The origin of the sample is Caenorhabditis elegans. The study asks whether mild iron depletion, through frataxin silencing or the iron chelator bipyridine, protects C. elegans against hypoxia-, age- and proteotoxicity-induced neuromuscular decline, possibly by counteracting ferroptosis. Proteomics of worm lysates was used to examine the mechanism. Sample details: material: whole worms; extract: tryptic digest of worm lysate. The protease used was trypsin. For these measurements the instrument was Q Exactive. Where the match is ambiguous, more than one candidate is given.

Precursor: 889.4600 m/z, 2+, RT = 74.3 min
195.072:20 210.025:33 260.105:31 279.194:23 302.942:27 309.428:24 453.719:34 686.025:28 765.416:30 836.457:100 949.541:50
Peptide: VDATENQALASKFEVR (confidence 60%); or something else (confidence 40%)
Precursor neutral mass: 1776.905 Da
Assigned peaks: y7 836.46, y8 949.54, y6 765.42